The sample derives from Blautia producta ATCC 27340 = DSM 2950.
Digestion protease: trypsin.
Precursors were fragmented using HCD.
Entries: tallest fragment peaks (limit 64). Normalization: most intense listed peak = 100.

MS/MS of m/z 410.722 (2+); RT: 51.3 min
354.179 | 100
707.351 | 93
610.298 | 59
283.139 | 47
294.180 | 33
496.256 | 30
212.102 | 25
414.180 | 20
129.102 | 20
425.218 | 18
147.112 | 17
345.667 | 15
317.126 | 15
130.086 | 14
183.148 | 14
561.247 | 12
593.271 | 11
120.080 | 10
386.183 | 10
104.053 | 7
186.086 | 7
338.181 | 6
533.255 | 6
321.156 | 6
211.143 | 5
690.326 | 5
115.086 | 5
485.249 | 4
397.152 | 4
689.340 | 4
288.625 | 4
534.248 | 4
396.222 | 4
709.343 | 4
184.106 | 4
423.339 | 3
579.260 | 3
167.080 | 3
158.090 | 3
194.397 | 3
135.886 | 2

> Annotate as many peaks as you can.
y(1) (147.112), y(2) (294.180), y(3) (425.218), y(4) (496.256), y(5) (610.298), y(6) (707.351), y(6)++ (354.179), b(2) (211.143), b(4) (396.222), y(1)-H2O (129.102), y(1)-NH3 (130.086), y(5)-NH3 (593.271), y(6)-NH3 (690.326), y(6)-NH3++ (345.667), a(2) (183.148), NA-CO internal (158.090), PN-CO internal (184.106), NA internal (186.086), PN internal (212.102), PNA internal (283.139), NAM internal (317.126), PNAM internal (414.180), PNAMF internal (561.247), immonium M (104.053), immonium F (120.080)

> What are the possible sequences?
LPNAMFK (prob. 99%)

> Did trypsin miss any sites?
No missed cleavages.

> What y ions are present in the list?
y1, y2, y3, y4, y5 and y6.

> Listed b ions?
b2 and b4.

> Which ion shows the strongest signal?
m/z 354.179 = y(6)++; the last 6 residues (PNAMFK), charge 2+.